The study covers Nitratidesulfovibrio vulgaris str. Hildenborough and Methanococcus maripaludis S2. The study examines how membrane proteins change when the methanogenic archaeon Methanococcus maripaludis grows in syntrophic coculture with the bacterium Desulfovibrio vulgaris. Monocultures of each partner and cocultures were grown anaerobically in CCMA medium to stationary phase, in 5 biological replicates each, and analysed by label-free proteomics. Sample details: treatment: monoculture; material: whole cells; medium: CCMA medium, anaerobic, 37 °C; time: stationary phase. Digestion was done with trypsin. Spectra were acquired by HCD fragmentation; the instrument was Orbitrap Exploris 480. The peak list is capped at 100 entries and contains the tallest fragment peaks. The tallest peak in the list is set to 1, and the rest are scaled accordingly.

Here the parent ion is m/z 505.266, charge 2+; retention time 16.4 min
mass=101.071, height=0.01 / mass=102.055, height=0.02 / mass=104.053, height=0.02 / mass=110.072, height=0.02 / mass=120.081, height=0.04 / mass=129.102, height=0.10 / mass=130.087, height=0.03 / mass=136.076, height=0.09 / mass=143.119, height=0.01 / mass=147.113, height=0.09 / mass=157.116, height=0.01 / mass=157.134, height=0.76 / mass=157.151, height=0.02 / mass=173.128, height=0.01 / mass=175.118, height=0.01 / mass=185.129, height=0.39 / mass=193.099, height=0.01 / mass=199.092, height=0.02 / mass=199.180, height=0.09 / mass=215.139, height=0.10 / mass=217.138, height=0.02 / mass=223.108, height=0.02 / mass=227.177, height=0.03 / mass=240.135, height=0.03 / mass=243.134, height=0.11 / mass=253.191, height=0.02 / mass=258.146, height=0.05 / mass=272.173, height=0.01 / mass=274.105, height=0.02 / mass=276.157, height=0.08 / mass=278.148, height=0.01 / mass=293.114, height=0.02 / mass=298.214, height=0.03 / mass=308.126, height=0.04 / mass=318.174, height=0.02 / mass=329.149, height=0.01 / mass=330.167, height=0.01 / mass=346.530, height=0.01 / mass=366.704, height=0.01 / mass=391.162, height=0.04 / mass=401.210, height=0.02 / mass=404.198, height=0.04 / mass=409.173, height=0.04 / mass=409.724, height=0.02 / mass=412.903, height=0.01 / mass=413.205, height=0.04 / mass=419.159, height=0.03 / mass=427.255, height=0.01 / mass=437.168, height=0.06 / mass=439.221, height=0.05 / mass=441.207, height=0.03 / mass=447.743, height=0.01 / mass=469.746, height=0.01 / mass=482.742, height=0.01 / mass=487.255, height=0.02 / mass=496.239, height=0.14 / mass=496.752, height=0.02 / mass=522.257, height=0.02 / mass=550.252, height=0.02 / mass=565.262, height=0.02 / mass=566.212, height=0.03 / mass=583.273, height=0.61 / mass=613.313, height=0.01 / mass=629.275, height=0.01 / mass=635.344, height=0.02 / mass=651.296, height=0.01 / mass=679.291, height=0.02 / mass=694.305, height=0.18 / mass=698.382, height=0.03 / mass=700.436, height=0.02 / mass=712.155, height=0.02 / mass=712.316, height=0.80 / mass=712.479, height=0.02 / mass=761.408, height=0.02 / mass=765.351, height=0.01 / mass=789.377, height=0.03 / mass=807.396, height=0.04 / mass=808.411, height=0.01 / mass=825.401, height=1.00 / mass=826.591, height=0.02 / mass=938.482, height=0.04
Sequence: ALIESGYEK 0.99
Elemental formula: C45H72N10O16
Theoretical neutral mass: 1008.5128 Da
Intensity explained: 85%
Backbone bonds with an ion: 8 of 8
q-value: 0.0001
Protein: Malate dehydrogenase (mdh, Q6LZI3)
Residues: 132-140
Protein's organism: Methanococcus maripaludis
Neutral mass: 1008.517 Da
Fragment annotation: y(1) +K (147.113); y(2) +E (276.157); y(3) +Y (439.221); y(4) +G (496.239); y(5) +S (583.273); y(6) +E (712.316); y(7) +I (825.401); y(7)^2 (413.205); y(8) +L (938.482); y(8)^2 (469.746); b(2) +AL (185.129); b(3) +I (298.214); b(4) +E (427.255); y(1)-H2O (129.102); y(1)-NH3 (130.087); y(2)-H2O (258.146); y(5)-H2O (565.262); y(6)-H2O (694.305); y(7)-H2O (807.396); y(7)-H2O^2 (404.198); a(2) (157.134); parent-NH3^2 (496.752); int(LI-CO) (199.180); int(IE-CO) (215.139); int(LI) (227.177); int(IE) (243.134); int(ESG) (274.105); int(YE) (293.114); int(SGY) (308.126); int(IES) (330.167); int(ESGY) (437.168); immonium E (102.055); immonium Y (136.076)